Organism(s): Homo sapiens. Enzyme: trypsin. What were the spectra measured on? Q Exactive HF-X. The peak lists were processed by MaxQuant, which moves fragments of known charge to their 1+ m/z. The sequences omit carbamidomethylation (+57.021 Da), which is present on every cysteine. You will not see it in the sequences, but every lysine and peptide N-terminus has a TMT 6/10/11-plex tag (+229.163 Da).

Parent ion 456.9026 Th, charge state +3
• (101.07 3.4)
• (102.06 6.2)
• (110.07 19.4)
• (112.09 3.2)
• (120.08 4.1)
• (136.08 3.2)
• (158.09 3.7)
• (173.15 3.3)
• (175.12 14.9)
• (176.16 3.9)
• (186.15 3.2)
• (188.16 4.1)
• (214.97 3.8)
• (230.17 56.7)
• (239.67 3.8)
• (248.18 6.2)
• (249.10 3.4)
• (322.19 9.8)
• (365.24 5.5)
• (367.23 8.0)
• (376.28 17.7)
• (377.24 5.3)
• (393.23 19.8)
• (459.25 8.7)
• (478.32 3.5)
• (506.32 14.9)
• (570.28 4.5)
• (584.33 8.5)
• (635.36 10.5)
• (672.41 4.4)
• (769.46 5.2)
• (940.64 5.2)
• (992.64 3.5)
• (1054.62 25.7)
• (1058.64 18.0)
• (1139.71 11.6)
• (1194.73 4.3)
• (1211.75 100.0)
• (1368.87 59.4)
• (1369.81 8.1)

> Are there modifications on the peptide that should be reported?
Yes (oxidation on M4).

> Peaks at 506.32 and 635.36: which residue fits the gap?
The distance between the peaks is 129.04, which fits the residue mass of glutamate (E), 129.04.

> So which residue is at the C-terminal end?
Arginine (R).

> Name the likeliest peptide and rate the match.
YIEM[Oxidation]QHFR [firm]

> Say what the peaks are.
175.12 -> y1, 322.19 -> y2, 459.25 -> y3, 393.23 -> b1, 506.32 -> b2, 635.36 -> b3, 158.09 -> y1-NH3, 570.28 -> y4-NH3, 365.24 -> a1, 478.32 -> a2, 101.07 -> imm(Q), 102.06 -> imm(E), 110.07 -> imm(H), 112.09 -> imm(R-NH3), 120.08 -> imm(F), 136.08 -> imm(Y), 230.17 -> tag ion

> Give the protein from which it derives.
ATP-dependent DNA/RNA helicase DHX36 (DHX36, Q9H2U1), residues 197 to 204.

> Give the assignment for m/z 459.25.
m/z 459.25 = y3; the last 3 residues (HFR), charge 1+.

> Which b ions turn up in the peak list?
b1, b2 and b3.